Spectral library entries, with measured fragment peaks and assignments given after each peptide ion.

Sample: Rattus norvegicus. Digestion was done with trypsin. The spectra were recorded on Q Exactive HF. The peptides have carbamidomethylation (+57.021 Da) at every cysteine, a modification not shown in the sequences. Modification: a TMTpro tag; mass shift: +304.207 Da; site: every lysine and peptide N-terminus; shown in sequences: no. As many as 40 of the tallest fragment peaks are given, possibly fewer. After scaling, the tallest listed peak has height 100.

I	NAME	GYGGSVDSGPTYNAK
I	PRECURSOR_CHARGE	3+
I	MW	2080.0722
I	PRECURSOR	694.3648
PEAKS
136.076 <39> imm. Y
171.113 <24> internal-PT-CO
181.097 <20> internal-PT-H2O
199.108 <16> internal-PT
230.170 <14>
238.119 <15> internal-GPT-H2O
256.129 <10> internal-GPT
305.214 <14> tag ion
362.236 <10> b1
388.288 <9>
451.320 <86> y1
522.357 <80> y2
525.300 <19> b2
582.321 <15> b3
619.374 <18> y3-NH3
636.401 <100> y3
639.343 <32> b4
666.364 <12>
677.442 <11>
698.380 <15> a5
708.364 <48> b5-H2O
726.375 <96> b5
779.438 <9>
782.438 <13> y4-NH3
797.449 <18> a6
799.464 <46> y4
807.432 <20> b6-H2O
825.443 <43> b6
900.511 <18> y5
940.470 <80> b7
980.539 <8> y6-NH3
997.565 <26> y6
999.507 <10> a8
1009.491 <9> b8-H2O
1027.502 <52> b8
1066.513 <33> b9-H2O
1084.524 <79> b9
1264.614 <15> b11-H2O
2397.192 <8>
2552.309 <11>
Reliability: 99%

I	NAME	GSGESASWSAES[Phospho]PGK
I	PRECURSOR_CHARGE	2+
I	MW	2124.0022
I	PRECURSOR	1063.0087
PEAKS
138.055 <31>
168.065 <10>
186.076 <6>
204.086 <24>
230.170 <15>
233.180 <5>
274.092 <9>
305.214 <10> tag ion
362.236 <5> b1
388.288 <6>
451.319 <17> y1
605.394 <50> y3
635.331 <11> b4
674.416 <7> y4-H3PO4
722.364 <10> b5
793.399 <13> b6
803.456 <11> y5-H3PO4
842.949 <5>
862.422 <5> b7-H2O
874.496 <6> y6-H3PO4
880.432 <12> b7
961.526 <11> y7-H3PO4
1038.518 <5> a8
1048.501 <6> b8-H2O
1066.514 <12> b8
1147.605 <7> y8-H3PO4
1153.544 <9> b9
1224.583 <9> b10
1234.641 <5> y9-H3PO4
1353.624 <7> b11
1422.644 <21> b12-H3PO4
1474.757 <5>
1781.943 <12>
1838.967 <10>
1865.896 <14>
1870.908 <24>
2008.017 <15>
2026.027 <100>
2044.040 <21>
2124.001 <11>
Reliability: 99%

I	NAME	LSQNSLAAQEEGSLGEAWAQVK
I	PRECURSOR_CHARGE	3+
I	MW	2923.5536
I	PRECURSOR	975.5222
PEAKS
159.092 <11> imm. W
200.103 <7> internal-AQ
230.170 <8>
241.082 <5>
258.108 <11> internal-QE
258.124 <6> internal-AW
305.214 <9> tag ion
329.145 <6> internal-AQE
388.288 <5>
418.299 <15> b1
451.320 <74> y1
505.330 <5> b2
550.389 <42> y2
633.390 <11> b3
661.420 <12> y3-NH3
678.447 <40> y3
747.432 <19> b4
749.484 <62> y4
816.454 <25> b5-H2O
834.464 <45> b5
862.467 <20>
919.553 <10> a6
929.537 <26> b6-H2O
935.563 <39> y5
947.549 <69> b6
1006.601 <24> y6
1018.586 <100> b7
1066.623 <10>
1089.623 <69> b8
1135.644 <6> y7
1192.665 <28> y8
1217.682 <32> b9
1346.725 <34> b10
1378.820 <15>
1475.768 <13> b11
1505.866 <6>
1532.789 <6> b12
1601.807 <7> b13-H2O
1619.818 <6> b13
2306.213 <6>
Reliability: 99%

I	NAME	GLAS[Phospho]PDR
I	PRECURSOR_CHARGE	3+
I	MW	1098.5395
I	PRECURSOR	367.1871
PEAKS
112.087 <2> imm. R-NH3
116.070 <1>
140.010 <5>
141.066 <4>
158.092 <3> y1-NH3
167.081 <13>
175.119 <30> y1
194.103 <9> y3++
195.076 <4>
200.103 <2>
210.124 <2>
228.614 <4> y4-H3PO4++
242.611 <10>
273.119 <4> y2-NH3
290.146 <15> y2
305.214 <8> tag ion
310.103 <2>
328.524 <4>
334.240 <7> a1
342.721 <2>
361.232 <5>
362.235 <100> b1
370.172 <3> y3-NH3
385.183 <4>
387.198 <21> y3
439.193 <2>
447.324 <19> a2
451.320 <2>
454.204 <5>
456.219 <11> y4-H3PO4
475.319 <33> b2
484.214 <24>
510.230 <5>
527.256 <61> y5-H3PO4
537.241 <1>
546.357 <4> b3
615.378 <2> b4-H3PO4
640.340 <3> y6-H3PO4
697.363 <4>
1001.569 <3>
Reliability: 99%